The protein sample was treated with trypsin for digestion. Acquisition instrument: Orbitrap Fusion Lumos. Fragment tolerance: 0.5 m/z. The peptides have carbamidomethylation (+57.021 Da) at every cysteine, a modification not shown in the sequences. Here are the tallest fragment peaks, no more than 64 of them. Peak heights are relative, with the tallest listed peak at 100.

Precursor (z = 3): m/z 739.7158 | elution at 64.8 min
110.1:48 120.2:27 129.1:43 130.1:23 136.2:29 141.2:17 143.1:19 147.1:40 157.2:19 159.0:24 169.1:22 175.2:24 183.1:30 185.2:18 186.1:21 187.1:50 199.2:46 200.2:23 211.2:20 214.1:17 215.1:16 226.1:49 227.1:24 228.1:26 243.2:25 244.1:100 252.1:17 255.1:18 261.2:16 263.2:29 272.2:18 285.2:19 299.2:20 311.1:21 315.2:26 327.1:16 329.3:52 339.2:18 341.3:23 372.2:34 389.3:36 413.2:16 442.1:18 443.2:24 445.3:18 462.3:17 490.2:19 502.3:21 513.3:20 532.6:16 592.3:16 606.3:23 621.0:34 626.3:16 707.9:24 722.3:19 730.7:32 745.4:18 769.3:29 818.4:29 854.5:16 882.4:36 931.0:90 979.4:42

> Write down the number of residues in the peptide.
Number of residues: 20.

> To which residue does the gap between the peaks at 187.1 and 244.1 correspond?
gap=57.0; residue=glycine (G); residue mass=57.0

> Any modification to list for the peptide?
No, nothing to report.

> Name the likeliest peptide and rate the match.
GEGLPQYIKDHPIYYAGPAK (0.99)

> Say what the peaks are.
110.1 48 immonium H
120.2 27 none
129.1 43 y1-H2O
130.1 23 none
136.2 29 none
141.2 17 none
143.1 19 none
147.1 40 y1
157.2 19 none
159.0 24 a2
169.1 22 none
175.2 24 none
183.1 30 none
185.2 18 none
186.1 21 none
187.1 50 b2
199.2 46 none
200.2 23 none
211.2 20 none
214.1 17 none
215.1 16 none
226.1 49 none
227.1 24 none
228.1 26 none
243.2 25 none
244.1 100 b3
252.1 17 none
255.1 18 none
261.2 16 none
263.2 29 none
272.2 18 none
285.2 19 none
299.2 20 none
311.1 21 none
315.2 26 y3
327.1 16 none
329.3 52 none
339.2 18 none
341.3 23 none
372.2 34 y4
389.3 36 none
413.2 16 none
442.1 18 none
443.2 24 y5
445.3 18 none
462.3 17 none
490.2 19 none
502.3 21 none
513.3 20 none
532.6 16 none
592.3 16 none
606.3 23 y6
621.0 34 y16+++
626.3 16 none
707.9 24 none
722.3 19 none
730.7 32 none
745.4 18 b7
769.3 29 y7
818.4 29 y14++
854.5 16 none
882.4 36 y8
931.0 90 y16++
979.4 42 y9

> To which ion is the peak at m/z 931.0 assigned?
The ion y16++ accounts for m/z 931.0: the last 16 residues (PQYIKDHPIYYAGPAK), charge 2+.